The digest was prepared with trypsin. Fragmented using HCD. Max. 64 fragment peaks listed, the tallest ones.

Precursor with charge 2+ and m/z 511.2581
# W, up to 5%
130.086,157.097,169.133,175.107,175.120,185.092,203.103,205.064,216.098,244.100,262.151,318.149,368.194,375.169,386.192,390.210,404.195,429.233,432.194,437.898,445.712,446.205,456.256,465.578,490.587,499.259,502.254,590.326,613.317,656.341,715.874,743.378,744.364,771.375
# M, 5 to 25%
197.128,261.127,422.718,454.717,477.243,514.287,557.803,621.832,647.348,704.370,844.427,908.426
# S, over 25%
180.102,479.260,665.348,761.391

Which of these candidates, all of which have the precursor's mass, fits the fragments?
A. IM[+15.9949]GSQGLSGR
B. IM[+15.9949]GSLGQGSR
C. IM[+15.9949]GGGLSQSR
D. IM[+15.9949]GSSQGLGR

Choice C (IM[+15.9949]GGGLSQSR). b and y ions matched to peaks: 7 for A, 8 for B, 14 for C and 7 for D.

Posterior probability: 99%
Peaks accounted for: y1 (175.120), y2 (262.151), y3 (390.210), y4 (477.243), y5 (590.326), y6 (647.348), y7 (704.370), y8 (761.391), y9 (908.426), y9++ (454.717), b2 (261.127), b3 (318.149), b4 (375.169), b5 (432.194), y8-H2O (743.378), y8-NH3 (744.364), y9-CH4SO (844.427), y9-CH4SO++ (422.718), y9-H2O++ (445.712), y9-NH3++ (446.205), b2-CH4SO (197.128), b5-CH4SO (368.194), a5 (404.195), p-CH4SO++ (479.260), p-H2O++ (502.254), M[+15.9949]G internal (205.064), SQ internal (216.098)